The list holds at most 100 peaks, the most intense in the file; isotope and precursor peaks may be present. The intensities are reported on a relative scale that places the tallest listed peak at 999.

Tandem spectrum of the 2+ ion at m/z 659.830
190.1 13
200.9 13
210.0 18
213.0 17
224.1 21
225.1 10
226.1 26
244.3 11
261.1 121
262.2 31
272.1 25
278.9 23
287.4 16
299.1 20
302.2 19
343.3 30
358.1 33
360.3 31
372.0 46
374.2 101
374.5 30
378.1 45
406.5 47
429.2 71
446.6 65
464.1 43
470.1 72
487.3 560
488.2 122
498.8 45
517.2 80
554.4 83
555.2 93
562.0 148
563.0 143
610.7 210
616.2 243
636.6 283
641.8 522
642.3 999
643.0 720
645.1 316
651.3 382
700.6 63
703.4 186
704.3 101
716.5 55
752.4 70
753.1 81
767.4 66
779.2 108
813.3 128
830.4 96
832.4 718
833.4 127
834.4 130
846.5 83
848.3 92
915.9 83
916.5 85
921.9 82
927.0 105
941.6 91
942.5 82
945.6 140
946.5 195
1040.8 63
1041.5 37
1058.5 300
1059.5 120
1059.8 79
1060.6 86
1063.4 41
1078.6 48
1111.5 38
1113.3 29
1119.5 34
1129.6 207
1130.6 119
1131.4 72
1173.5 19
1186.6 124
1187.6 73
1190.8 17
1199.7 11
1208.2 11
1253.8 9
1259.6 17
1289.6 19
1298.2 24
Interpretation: ETFPDLEIIAGN (99%)
Molecular formula: C59H91N13O21; Calculated monoisotopic mass: 1317.6452 Da; Share of listed intensity explained: 38%; Precursor neutral mass: 1317.645 Da; Peptide ends: one end was not made by the enzyme; Order taken from the database: E1-F3, P4-L6
Annotation: 190.1 y2 | 261.1 y3 | 360.3 b3-H2O | 374.2 y4 | 378.1 b3 | 487.3 y5 | 488.2 y5 M+1 | 616.2 y6 | 651.3 p-H2O++ | 703.4 b6 | 704.3 b6 M+1 | 832.4 b7 | 833.4 b7 M+1 | 941.6 y9 | 945.6 b8 | 1041.5 b9-NH3 | 1058.5 b9 | 1059.5 b9 M+1 | 1111.5 b10-H2O | 1129.6 b10 | 1130.6 b10 M+1 | 1186.6 b11 | 1187.6 b11 M+1

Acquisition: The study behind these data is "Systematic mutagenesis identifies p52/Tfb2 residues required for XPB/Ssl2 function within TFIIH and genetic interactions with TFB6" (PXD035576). Sampled organism(s): Saccharomyces cerevisiae. Experimental condition: material: Rad3-protein A immunoprecipitate (TFIIH) from whole-cell extract; medium: CSM minus leucine; extract: IgG pull-down, TEV elution, trypsin digest. The protease used was trypsin. The measurements were made on Orbitrap Eclipse. Low-resolution MS/MS; allow 0.5 m/z on fragment masses.